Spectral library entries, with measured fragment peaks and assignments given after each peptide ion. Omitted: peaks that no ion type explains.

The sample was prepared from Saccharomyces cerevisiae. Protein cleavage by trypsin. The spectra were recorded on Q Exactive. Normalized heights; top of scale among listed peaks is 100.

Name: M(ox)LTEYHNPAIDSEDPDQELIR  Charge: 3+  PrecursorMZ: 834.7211
175.12|9 y1
233.13|25 a2
261.13|5 b2
401.28|7 y3
453.19|7 b7(2+)
658.38|22 y5
791.33|6 b6
870.46|100 y7
905.38|22 b7
985.49|27 y8
1201.57|9 y10
1316.59|24 y11
Confidence: almost certain, 99%

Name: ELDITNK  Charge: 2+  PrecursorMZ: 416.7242
74.06|2 imm. T
84.04|17 imm. E-18
84.08|14 imm. K-17
86.10|100 imm. L/I
87.06|2 imm. N
88.04|12 imm. D
101.11|1 imm. K
102.06|17 a1
129.10|41 y1-18
130.09|7 y1-17
147.11|19 y1
201.12|25 int(LD-28)
215.14|39 a2
216.10|5 int(TN)
225.12|23 b2-18
229.12|13 int(LD)
243.13|1 b2
244.13|9 y2-17
261.15|30 y2
330.17|2 a3
340.15|12 b3-18
344.19|2 y3-18
345.18|5 y3-17
362.20|65 y3
457.28|2 y4-18
475.29|22 y4
590.31|38 y5
703.40|2 y6
Confidence: almost certain, 99%

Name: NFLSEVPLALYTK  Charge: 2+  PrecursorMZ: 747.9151
120.08|45 imm. F
129.10|11 y1-18
130.09|3 y1-17
136.08|12 imm. Y
147.11|6 y1
173.13|4 int(LS-28)
183.11|3 int(LS-18)
183.15|5 int(PL-28)
185.13|5 int(LA)
201.12|9 int(LS)
211.14|5 int(PL)
229.12|5 int(EV)
234.12|100 a2
245.09|4 b2-17
248.16|8 y2
262.12|53 b2
265.12|2 int(YT)
282.18|16 int(PLA)
312.16|5 int(LSE-18)
330.17|4 int(LSE)
357.19|11 b3-18
358.17|8 b3-17
375.20|48 b3
395.26|13 int(PLAL)
411.22|21 y3
444.22|5 b4-18
445.21|4 b4-17
462.23|3 b4
524.31|15 y4
558.33|9 int(PLALY)
573.26|3 b5-18
595.34|13 y5
659.37|4 int(PLALYT)
805.48|73 y7
904.55|17 y8
1033.60|11 y9
1120.62|40 y10
1233.70|24 y11
Confidence: almost certain, 99%